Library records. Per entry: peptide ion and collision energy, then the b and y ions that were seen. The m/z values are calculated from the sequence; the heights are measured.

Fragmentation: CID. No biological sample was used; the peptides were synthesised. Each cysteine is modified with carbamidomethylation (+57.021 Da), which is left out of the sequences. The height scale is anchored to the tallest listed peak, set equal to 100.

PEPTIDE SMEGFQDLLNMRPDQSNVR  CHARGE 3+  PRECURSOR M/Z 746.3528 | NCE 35
219.080 2 b2
348.122 4 b3
405.144 1 b4
408.204 2 y7^2+
486.254 14 y8^2+
552.212 12 b5
603.321 4 y5
608.796 21 y10^2+
665.338 13 y11^2+
680.271 3 b6
711.829 8 b12^2+
718.348 4 y6
721.880 14 y12^2+
779.394 34 y13^2+
795.298 2 b7
815.401 10 y7
817.869 1 b14^2+
843.423 57 y14^2+
908.382 2 b8
916.957 23 y15^2+
945.468 92 y16^2+
1009.989 100 y17^2+
1021.466 3 b9
1075.510 1 y18^2+
1135.509 1 b10
1266.549 2 b11

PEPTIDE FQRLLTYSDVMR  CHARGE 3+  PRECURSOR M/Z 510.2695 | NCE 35
175.119 8 y1
203.118 2 y3^2+
273.163 2 b4^2+
276.134 5 b2
304.147 6 y5^2+
306.159 16 y2
329.705 16 b5^2+
380.229 14 b6^2+
385.679 33 y6^2+
405.228 30 y3
432.235 8 b3
436.203 19 y7^2+
461.761 29 b7^2+
492.745 24 y8^2+
520.255 39 y4
545.319 14 b4
549.287 1 y9^2+
562.790 14 b9^2+
607.287 100 y5
612.325 6 b10^2+
627.337 26 y10^2+
658.404 30 b5
677.845 3 b11^2+
691.366 9 y11^2+
759.451 48 b6
770.350 38 y6
871.398 20 y7
922.515 7 b7

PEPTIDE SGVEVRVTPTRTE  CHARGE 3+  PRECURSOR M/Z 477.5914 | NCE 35
145.061 2 b2
148.060 3 y1
244.129 11 b3
302.158 22 y5^2+
314.674 4 b6^2+
352.682 4 y6^2+
364.208 4 b7^2+
373.172 6 b4
414.732 47 b8^2+
463.259 6 b9^2+
506.257 3 y4
529.801 30 y9^2+
591.833 2 b11^2+
594.323 100 y10^2+
603.310 83 y5
628.341 12 b6
642.357 19 b12^2+
643.857 54 y11^2+
672.367 10 y12^2+
704.357 5 y6
727.410 4 b7
803.426 2 y7
828.457 7 b8

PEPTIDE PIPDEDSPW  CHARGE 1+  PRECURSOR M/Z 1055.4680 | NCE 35
423.224 2 b4
552.266 4 b5
667.293 9 b6
754.325 24 b7
845.331 100 y7
851.378 6 b8
958.415 2 y8

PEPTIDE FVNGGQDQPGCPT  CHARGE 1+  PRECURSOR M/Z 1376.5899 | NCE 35
531.223 20 y5
603.289 1 b6
659.282 9 y6
718.315 4 b7
774.309 4 y7
846.374 35 b8
902.367 3 y8
943.427 2 b9
959.389 3 y9
1000.448 6 b10
1016.410 7 y10
1130.453 14 y11
1160.479 100 b11
1257.532 3 b12

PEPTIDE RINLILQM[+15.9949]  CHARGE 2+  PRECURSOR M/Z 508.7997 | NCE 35
166.053 22 y1
270.192 2 b2
294.112 31 y2
362.247 4 b6^2+
384.235 3 b3
407.196 77 y3
426.277 3 b7^2+
497.319 22 b4
520.280 16 y4
610.404 100 b5
633.364 3 y5
723.488 63 b6
747.407 2 y6
851.546 55 b7

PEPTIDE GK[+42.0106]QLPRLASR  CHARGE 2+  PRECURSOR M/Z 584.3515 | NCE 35
175.119 20 y1
228.134 75 b2
262.151 10 y2
283.668 2 b5^2+
301.690 2 y5^2+
333.188 18 y3
350.217 19 y6^2+
356.193 77 b3
361.719 1 b6^2+
406.759 20 y7^2+
418.261 2 b7^2+
446.272 33 y4
453.780 21 b8^2+
469.277 31 b4
470.788 13 y8^2+
497.296 6 b9^2+
555.841 29 y9^2+
566.330 100 b5
602.373 3 y5
699.426 24 y6
722.431 22 b6
812.510 7 y7
835.515 14 b7
906.552 53 b8
940.569 8 y8
993.584 78 b9